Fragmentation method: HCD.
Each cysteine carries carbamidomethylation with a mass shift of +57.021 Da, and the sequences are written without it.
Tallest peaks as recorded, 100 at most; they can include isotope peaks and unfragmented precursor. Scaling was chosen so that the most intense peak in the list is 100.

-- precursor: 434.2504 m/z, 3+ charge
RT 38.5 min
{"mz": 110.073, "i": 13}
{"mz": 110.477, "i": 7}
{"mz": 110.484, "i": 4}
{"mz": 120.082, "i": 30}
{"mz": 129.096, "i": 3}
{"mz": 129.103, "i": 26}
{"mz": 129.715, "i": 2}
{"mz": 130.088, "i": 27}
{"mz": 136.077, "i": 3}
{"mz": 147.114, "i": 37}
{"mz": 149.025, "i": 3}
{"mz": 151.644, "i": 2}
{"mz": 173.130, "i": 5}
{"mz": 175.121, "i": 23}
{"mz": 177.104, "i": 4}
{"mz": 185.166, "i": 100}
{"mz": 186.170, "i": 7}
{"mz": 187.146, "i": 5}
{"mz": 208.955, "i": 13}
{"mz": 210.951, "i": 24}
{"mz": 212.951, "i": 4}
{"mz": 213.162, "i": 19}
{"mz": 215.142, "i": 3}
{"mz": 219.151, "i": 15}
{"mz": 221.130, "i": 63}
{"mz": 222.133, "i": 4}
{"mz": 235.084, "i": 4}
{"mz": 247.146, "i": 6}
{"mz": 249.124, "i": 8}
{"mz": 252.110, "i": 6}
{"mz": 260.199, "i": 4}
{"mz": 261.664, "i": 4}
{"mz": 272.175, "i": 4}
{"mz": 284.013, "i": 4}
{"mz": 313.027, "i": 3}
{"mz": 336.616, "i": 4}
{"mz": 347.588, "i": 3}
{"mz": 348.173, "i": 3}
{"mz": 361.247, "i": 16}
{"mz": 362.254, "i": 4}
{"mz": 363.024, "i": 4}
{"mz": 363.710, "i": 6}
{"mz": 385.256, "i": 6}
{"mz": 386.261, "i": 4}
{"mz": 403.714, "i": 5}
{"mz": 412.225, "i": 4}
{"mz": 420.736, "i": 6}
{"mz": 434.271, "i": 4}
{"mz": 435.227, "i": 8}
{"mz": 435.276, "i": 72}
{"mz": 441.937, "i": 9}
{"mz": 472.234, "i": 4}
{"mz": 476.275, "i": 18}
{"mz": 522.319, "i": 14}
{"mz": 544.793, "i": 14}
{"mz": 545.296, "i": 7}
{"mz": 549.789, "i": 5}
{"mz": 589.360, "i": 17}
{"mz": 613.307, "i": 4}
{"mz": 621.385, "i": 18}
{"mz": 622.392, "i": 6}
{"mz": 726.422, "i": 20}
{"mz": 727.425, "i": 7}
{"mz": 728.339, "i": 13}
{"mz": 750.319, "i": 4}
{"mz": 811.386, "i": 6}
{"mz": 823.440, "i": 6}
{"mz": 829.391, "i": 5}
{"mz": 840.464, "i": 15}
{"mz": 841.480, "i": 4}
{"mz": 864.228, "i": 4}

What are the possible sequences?
LVTFNHLDTIK
Confidence: almost certain

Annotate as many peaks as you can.
147.11 y1; 260.20 y2; 361.25 y3; 476.28 y4; 589.36 y5; 726.42 y6; 363.71 y6(2+); 840.46 y7; 420.74 y7(2+); 544.79 y9(2+); 213.16 b2; 129.10 y1-H2O; 130.09 y1-NH3; 823.44 y7-NH3; 412.23 y7-NH3(2+); 185.17 a2; 187.15 int TI-CO; 215.14 int TI; 221.13 int TF-CO; 249.12 int TF; 252.11 int NH; 110.07 imm H; 120.08 imm F; 186.17 a2 M+1; 222.13 int TF-CO M+1; 545.30 y9(2+) M+1; 727.43 y6 M+1

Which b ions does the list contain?
b2.

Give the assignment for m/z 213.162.
The peak at m/z 213.162 is assigned to b2, which represents the first 2 residues (LV), charge 1+.

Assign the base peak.
m/z 185.166, ion a2, the first 2 residues (LV), charge 1+, minus CO.

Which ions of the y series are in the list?
y1, y2, y3, y4, y5, y6, y7 and y9.